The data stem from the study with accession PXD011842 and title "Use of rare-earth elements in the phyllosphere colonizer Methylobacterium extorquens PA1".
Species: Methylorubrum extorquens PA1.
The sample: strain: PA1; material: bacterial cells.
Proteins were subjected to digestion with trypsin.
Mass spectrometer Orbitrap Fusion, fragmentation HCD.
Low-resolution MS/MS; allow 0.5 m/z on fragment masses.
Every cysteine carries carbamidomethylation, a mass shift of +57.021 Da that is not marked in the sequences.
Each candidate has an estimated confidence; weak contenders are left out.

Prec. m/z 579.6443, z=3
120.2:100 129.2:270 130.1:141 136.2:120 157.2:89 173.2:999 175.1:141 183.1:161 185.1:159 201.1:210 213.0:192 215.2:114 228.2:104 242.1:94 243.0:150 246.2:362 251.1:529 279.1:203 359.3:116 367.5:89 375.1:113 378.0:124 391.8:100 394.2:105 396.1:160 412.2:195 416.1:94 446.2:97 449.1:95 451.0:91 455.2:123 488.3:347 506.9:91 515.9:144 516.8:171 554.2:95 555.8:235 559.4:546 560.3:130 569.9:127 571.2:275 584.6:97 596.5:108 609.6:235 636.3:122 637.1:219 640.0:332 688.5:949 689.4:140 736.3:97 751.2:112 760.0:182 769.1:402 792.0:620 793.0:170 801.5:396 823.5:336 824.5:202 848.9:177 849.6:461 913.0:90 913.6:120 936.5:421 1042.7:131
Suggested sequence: SIEEHVQIIEALEAR (confidence 99%)
Modified residues: none; Elemental formula: C75H125N21O26; Calculated mass: 1735.9105 Da; Cleavages seen: 11 of 14; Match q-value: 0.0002; Observed mass: 1735.911 Da; Stretches of unproven order: S1-I2, H5-V6
Fragment assignments: 175.1 -> y1, 246.2 -> y2, 375.1 -> y3, 488.3 -> y4, 559.4 -> y5, 688.5 -> y6, 801.5 -> y7, 1042.7 -> y9, 640.0 -> y11 2+, 769.1 -> y13 2+, 823.5 -> b7, 412.2 -> b7 2+, 936.5 -> b8, 157.2 -> y1-H2O, 228.2 -> y2-H2O, 183.1 -> b2-H2O, 173.2 -> a2, 560.3 -> y5 isotope, 689.4 -> y6 isotope, 824.5 -> b7 isotope